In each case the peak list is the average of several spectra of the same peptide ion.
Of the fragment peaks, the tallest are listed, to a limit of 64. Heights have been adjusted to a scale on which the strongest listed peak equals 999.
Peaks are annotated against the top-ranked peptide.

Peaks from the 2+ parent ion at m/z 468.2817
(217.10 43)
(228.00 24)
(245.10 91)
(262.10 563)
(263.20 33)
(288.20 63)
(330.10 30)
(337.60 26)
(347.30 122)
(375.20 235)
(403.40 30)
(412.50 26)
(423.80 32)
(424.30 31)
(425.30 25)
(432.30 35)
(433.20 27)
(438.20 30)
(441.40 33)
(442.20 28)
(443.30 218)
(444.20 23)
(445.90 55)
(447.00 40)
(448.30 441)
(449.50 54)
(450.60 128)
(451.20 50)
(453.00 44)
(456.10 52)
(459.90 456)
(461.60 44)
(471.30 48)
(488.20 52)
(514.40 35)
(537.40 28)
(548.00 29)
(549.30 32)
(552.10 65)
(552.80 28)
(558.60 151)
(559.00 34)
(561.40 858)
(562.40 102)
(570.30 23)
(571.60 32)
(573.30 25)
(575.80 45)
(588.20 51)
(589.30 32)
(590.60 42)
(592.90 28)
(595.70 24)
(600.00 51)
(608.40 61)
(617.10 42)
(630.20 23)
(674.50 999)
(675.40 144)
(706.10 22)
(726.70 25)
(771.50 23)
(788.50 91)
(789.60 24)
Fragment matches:
y4 448.30
y5 +I 561.40
y6 +I 674.50
y7 +N 788.50
b2 +FN 262.10
b3 +I 375.20
b2-NH3 245.10
b4-NH3 471.30
y3 or a3 347.30
y5 M+1 562.40
y6 M+1 675.40
Candidate peptides: {"FNIITSLK": 0.99}
PTMs: none | Calculated monoisotopic mass: 934.5488 Da | Bonds covered: 4 of 7 | Protein: Nucleoporin nup107 (nup107, Q10331) | Protein positions: 81-88 | Species: Schizosaccharomyces pombe | Order not shown by the fragments: T5-K8

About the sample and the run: Derived from Schizosaccharomyces pombe. Frag. method: CID. The fragment scans are low resolution (about ±0.5 m/z).